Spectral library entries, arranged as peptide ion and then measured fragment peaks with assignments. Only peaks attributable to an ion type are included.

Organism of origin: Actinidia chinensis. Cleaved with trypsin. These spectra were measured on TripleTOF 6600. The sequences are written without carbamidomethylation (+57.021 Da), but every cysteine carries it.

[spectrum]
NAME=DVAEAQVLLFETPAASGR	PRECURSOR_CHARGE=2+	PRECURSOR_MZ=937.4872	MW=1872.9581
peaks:
175.116,4 [y1]
201.086,4 [internal AE]
261.162,5 [internal LF]
286.144,5 [b3]
300.158,4 [internal VAE]
328.152,4 [internal ETP]
329.146,4 [internal EAQ]
397.168,5 [b4-H2O]
415.185,11 [b4]
486.223,13 [b5]
558.296,22 [y6]
614.279,16 [b6]
659.352,26 [y7]
696.325,5 [b7-NH3]
713.346,24 [b7]
788.391,36 [y8]
826.425,18 [b8]
917.458,5 [y9-H2O]
921.497,8 [b9-H2O]
935.460,72 [y9]
939.518,13 [b9]
1048.546,42 [y10]
1086.590,11 [b10]
1161.626,100 [y11]
1215.630,4 [b11]
1242.667,5 [y12-H2O]
1260.700,28 [y12]
1316.688,4 [b12]
1388.767,20 [y13]
1413.712,2 [b13]
1459.797,7 [y14]
1484.750,2 [b14]
Est. probability: 0.99